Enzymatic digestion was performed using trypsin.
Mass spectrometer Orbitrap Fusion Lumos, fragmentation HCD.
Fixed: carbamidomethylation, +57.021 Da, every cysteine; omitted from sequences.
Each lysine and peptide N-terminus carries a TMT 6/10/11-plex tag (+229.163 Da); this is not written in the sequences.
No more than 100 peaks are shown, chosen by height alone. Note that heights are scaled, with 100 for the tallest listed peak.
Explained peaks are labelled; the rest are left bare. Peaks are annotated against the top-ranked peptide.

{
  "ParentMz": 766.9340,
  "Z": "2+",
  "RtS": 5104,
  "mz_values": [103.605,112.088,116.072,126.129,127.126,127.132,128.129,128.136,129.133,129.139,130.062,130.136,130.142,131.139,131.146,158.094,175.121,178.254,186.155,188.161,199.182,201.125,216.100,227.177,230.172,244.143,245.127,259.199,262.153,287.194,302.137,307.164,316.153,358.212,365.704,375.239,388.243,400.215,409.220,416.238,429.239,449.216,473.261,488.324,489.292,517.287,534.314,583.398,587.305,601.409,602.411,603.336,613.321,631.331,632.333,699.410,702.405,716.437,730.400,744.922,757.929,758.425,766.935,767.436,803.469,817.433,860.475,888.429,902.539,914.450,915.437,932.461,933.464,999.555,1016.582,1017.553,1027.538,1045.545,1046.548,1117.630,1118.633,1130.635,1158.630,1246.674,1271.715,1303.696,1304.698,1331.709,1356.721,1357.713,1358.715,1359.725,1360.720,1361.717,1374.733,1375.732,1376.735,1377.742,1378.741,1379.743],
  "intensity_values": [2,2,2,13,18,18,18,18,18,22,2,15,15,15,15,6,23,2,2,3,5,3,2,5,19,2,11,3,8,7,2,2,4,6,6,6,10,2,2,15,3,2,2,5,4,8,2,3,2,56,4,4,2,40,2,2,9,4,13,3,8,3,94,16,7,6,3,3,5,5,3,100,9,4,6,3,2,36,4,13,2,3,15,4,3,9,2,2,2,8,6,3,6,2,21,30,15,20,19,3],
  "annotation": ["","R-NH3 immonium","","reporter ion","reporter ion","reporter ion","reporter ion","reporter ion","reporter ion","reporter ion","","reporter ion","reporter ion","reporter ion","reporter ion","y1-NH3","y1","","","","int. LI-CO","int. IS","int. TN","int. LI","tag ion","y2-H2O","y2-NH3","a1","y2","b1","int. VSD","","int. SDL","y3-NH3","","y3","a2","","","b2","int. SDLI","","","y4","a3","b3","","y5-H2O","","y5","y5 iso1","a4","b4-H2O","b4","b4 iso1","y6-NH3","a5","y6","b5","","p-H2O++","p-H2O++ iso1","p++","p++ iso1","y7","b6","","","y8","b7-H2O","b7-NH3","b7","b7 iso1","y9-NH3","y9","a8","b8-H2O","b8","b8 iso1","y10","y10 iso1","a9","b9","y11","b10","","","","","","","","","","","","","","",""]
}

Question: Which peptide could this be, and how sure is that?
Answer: GETNVSDLIISR
Conf.: 99%

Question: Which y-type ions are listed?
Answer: y1, y2, y3, y4, y5, y6, y7, y8, y9, y10 and y11.

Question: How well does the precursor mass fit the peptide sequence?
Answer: Calc. m/z 766.9277, error +8.2 ppm.